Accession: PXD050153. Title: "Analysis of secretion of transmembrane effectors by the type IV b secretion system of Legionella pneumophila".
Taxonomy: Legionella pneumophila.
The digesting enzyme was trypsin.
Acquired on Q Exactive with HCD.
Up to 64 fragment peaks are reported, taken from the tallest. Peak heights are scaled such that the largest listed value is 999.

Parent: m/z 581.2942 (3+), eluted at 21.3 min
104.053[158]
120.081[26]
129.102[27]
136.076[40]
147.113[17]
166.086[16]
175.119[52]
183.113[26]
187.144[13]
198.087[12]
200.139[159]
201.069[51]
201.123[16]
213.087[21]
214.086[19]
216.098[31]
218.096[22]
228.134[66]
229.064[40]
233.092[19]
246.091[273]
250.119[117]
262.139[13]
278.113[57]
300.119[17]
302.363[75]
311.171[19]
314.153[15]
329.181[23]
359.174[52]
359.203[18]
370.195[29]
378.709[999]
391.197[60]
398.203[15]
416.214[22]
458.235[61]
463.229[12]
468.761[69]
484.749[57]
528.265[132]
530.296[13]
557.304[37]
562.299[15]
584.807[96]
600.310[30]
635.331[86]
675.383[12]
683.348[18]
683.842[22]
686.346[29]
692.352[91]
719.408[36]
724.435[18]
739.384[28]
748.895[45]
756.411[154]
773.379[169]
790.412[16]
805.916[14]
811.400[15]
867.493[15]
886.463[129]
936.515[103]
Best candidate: MNLNTLSPDPGSRPSR
Estimated confidence: near certain
Mods: none
Molecular formula: C71H120N24O25S
Calculated monoisotopic mass: 1740.8577 Da
Source protein: Large ribosomal subunit protein uL15 (rplO, Q5ZYM4)
Location: 1-16
Protein's organism: Legionella pneumophila
Order taken from the database: P8-D9, P10-R13, P14-S15
Labelled peaks: 175.119: y1 | 359.203: y3 | 756.411: y7 | 378.709: y7++ | 484.749: y9++ | 528.265: y10++ | 584.807: y11++ | 635.331: y12++ | 692.352: y13++ | 748.895: y14++ | 805.916: y15++ | 246.091: b2 | 359.174: b3 | 739.384: y7-NH3 | 370.195: y7-NH3++ | 683.348: y13-H2O++ | 683.842: y13-NH3++ | 229.064: b2-NH3 | 218.096: a2 | 183.113: internal LS-H2O | 198.087: internal NT-H2O | 200.139: internal NL-CO | 201.123: internal LS | 213.087: internal PD | 216.098: internal NT | 228.134: internal NL | 300.119: internal SPD | 311.171: internal LNT-H2O | 329.181: internal LNT | 416.214: internal NTLS | 104.053: imm M